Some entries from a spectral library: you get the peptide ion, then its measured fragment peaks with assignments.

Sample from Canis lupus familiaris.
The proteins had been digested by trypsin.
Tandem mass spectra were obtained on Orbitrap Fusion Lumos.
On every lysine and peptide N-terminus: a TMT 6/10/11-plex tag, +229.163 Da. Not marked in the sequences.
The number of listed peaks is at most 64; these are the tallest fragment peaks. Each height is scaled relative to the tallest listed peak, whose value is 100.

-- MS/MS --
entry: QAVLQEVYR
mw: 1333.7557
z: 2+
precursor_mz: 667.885
101.0708 4 imm(Q)
102.0547 4 imm(E)
110.0710 6
111.4382 3
112.0867 5 imm(R-NH3)
115.0863 5
133.5790 4
135.4840 4
136.0753 23 imm(Y)
136.9349 4
158.0925 8 y1-NH3+
173.1493 9
175.1185 52 y1+
186.1525 8
188.1601 8
206.0922 9
207.4220 5
218.9433 5
230.1583 7
230.1698 100 whole tag
242.1505 9 internal-LQ
247.1950 6
258.1087 9 internal-QE
321.1554 21 y2-NH3+
321.2130 6
327.9688 5
330.2343 25 a1+
357.1778 5 internal-QEV
358.2286 44 b1+
371.1923 7 internal-LQE
376.2757 21
401.2703 8 a2+
412.2548 6 internal-AVLQ
429.2658 37 b2+
437.2502 21 y3+
446.7465 5
449.7638 6
525.0004 7
528.3346 65 b3+
566.2938 6 y4+
641.4188 41 b4+
659.3702 18 precursor-NH3++
677.3282 6 y5-NH3+
694.3515 10 y5+
744.3842 6
769.4772 38 b5+
807.4357 24 y6+
870.5215 7 a6+
898.5202 62 b6+
906.5087 26 y7+
977.5431 62 y8+
997.5905 27 b7+
1088.5714 10
1104.6642 6
1105.6027 29
1116.6265 6
1162.6206 14
1176.6375 21
1177.6367 43
1179.6489 86
Reliability: confident

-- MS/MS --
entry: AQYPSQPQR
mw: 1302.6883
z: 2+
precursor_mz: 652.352
112.9633 5
115.0425 4
135.5971 4
136.0754 4 imm(Y)
147.9747 100
149.1696 5
165.2377 7
170.5570 5
173.1493 7
175.1185 34 y1+
186.1527 9
198.4487 5
219.2393 5
226.1186 23 internal-QP
230.1696 73 whole tag
248.1807 11
273.2122 20 a1+
301.2071 37 b1+
340.1970 8
355.2661 6
366.1761 12
383.2033 39 y3-NH3+
400.2306 14 y3+
401.2709 13 a2+
429.2658 42 b2+
523.5820 7
534.3431 8
564.3356 19 a3+
592.3295 63 b3+
600.4124 6
631.0352 43
631.3692 30
643.3428 12 precursor-H2O++
683.3910 8
695.3492 9 y6-NH3+
712.3731 37 y6+
758.4041 10 b5-H2O+
776.4121 14 b5+
793.4363 14
875.4363 20 y7+
876.4787 18 a6+
886.4675 10 b6-H2O+
904.4750 38 b6+
928.2689 7
941.3420 7
986.4797 12
1003.4960 30 y8+
1074.5314 27
1129.5762 8 b8+
1146.5708 39
1148.5786 71
Reliability: confident

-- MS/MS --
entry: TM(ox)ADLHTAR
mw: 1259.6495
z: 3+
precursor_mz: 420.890
101.1434 2
105.5297 2
109.1767 2
110.0709 50 imm(H)
111.9877 2
112.0867 3 imm(R-NH3)
116.0703 3
145.0969 5 internal-TA-CO
151.9022 2
156.0767 3
157.1251 2
158.0918 8 y1-NH3+
160.0014 3
166.0608 6
169.7657 3
173.0917 7 internal-TA
173.1494 6
175.1184 34 y1+
186.1523 4
193.6324 3
202.1789 3
229.1292 4 y2-NH3+
230.1696 26 whole tag
246.1557 18 y2+
247.1963 8
251.1499 15 internal-LH
255.8365 3
287.1912 4
290.1711 5 y5-H2O++
299.1768 6 y5++
303.1771 5
303.2226 12 a1+
310.1050 4
313.2059 4
319.1727 4
330.1760 4 y3-NH3+
331.2175 24 b1+
347.2033 61 y3+
357.1881 9
376.2757 4
380.1679 4
388.7968 3
412.2297 4
414.2552 18 b2-CH4SO+
418.0531 3
430.2874 3
456.2330 4
462.7284 3
466.2515 37 y4-H2O+
467.2337 5 y4-NH3+
477.2192 12
478.2540 11 b2+
484.2621 83 y4+
485.2923 12 b3-CH4SO+
549.2910 6 b3+
559.3279 6
597.3491 11 y5+
600.3192 100 b4-CH4SO+
664.3175 22 b4+
712.3749 6 y6+
713.4005 9 b5-CH4SO+
783.4165 4 y7+
800.9153 3
Reliability: confident

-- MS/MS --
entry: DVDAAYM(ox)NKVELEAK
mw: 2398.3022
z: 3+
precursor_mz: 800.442
173.1494 6
175.1189 2
186.1524 3
188.1594 3
230.1700 48 whole tag
248.1805 3
273.2120 8
301.2429 3
345.1971 20 b1+
359.2130 2
376.2757 19 y1+
377.2387 2
416.2709 5 a2+
444.2660 5 b2+
447.3129 12 y2+
461.2920 2
489.3601 3
531.2966 2 a3+
559.2932 32 b3+
576.3557 7 y3+
630.3309 7 b4+
673.3776 4
689.4398 9 y4+
700.5000 7
701.3669 17 b5+
707.9218 3
768.8242 3
768.9012 3
779.1094 45 precursor-CH4SO+++
791.9158 3
794.7725 3 precursor-NH3+++
804.4667 3
817.9850 4
818.4822 18 y5+
836.4371 13 a6+
864.4303 9 b6+
889.0201 5
889.5186 14
917.5502 7 y6+
971.5651 2
981.0308 3
1053.5818 3
1054.0819 6
1078.5381 3
1114.0858 3
1123.1011 6
1328.8167 4
1385.8417 7
1390.7743 5
1418.7750 7 b9-CH4SO+
1469.8964 3
1471.9014 15
1517.8354 5 b10-CH4SO+
1535.9034 9
1622.8988 3
1646.8862 8 b11-CH4SO+
1705.9771 3
1889.0068 4 b13-CH4SO+
1991.1158 3 y14-CH4SO+
2162.1802 3
2178.1863 12
2264.2683 3
2318.3069 5
2336.3179 100
Reliability: confident

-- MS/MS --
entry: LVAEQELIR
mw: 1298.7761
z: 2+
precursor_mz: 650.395
102.0550 5 imm(E)
110.0713 3
156.1132 5
158.0926 8 y1-NH3+
173.1496 6
175.1190 58 y1+
186.1529 6
188.1599 3
199.1809 4
201.0872 3 internal-AE
230.1704 76 whole tag
240.0983 3 internal-EQ-H2O
248.1811 7
258.1090 11 internal-EQ
271.1769 13 y2-NH3+
288.2032 6 y2+
315.2596 33 a1+
321.7049 9
330.2182 3
343.2546 51 b1+
352.1138 3
369.1406 3
371.1944 4 internal-QEL
376.2764 3
385.7353 9
401.2873 29 y3+
414.3290 9 a2+
442.3234 42 b2+
450.2573 4
458.1886 7 internal-AEQE
513.3605 32 b3+
530.3287 4 y4+
535.2795 3
557.2574 4
571.2738 5
614.4080 6 a4+
629.3856 4
642.4039 51 b4+
653.8160 11
658.3888 31 y5+
659.4298 5
670.3385 3
710.3593 3
742.4666 5 a5+
770.3826 3
770.4618 38 b5+
787.4340 8 y6+
858.4697 53 y7+
871.5093 12 a6+
882.4763 4 b6-NH3+
899.5040 95 b6+
940.5038 3 y8-NH3+
957.5377 69 y8+
984.5959 5 a7+
1012.5880 44 b7+
1070.6210 31
1124.6340 4
1125.6682 8 b8+
1127.6421 16
1141.6604 21
1144.6681 100
1145.8185 4
1173.6661 3
1281.7734 5
Reliability: confident